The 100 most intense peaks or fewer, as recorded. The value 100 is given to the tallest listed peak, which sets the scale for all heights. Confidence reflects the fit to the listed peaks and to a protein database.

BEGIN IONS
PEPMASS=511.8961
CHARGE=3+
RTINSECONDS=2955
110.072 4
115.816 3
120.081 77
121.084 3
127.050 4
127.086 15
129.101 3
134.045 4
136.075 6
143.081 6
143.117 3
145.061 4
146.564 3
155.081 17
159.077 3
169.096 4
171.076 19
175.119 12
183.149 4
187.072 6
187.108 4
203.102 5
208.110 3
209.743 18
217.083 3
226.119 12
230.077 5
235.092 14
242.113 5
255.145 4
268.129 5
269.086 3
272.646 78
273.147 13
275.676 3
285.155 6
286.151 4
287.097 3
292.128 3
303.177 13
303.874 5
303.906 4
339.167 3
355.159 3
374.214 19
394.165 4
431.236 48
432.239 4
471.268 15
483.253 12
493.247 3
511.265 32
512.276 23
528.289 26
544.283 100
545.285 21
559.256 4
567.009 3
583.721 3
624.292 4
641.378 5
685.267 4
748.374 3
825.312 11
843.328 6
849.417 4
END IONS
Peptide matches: {"GDGGPP[+15.9949]GMTGFP[+15.9949]GAAGR": "70%", "GDGGPPGM[+15.9949]TGFP[+15.9949]GAAGR": "15%", "none of these": "15%"}
From protein: Collagen alpha-2(I) chain (Col1a2, Q01149) | Protein positions: 784-800 | Taxon: Mus musculus
Identified fragments for the leading candidate: imm. F (120.081), imm. F isotope (121.084), int. GP-CO (127.086), int. AA (143.081), a2 (145.061), int. GP (155.081), int. TG (159.077), int. P[+15.9949]G (171.076), y1 (175.119), b3 (230.077), int. P[+15.9949]GA (242.113), int. GPP[+15.9949] (268.129), b4-H2O (269.086), y6^2 (272.646), y6^2 isotope (273.147), y3-NH3 (286.151), b4 (287.097), y3 (303.177), y4 (374.214), y5 (431.236), y5 isotope (432.239), y6 (544.283), y6 isotope (545.285), y13^2 (624.292), b8 (685.267), y8 (748.374), b10-H2O (825.312), b10 (843.328), y9 (849.417)

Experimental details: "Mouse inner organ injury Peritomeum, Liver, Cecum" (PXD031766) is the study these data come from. Source organism: Mus musculus. Recorded for this sample: strain: C57BL/6J; genotype: wild type; material: peritoneum; site: distant wound; treatment: surface matrix labeling with NHS-biotin and distant injury; time: 24 hours post injury; extract: streptavidin pulldown of biotin-labeled matrix. Digestion of the proteins employed trypsin. Note that the data were acquired on Q Exactive HF with HCD fragmentation.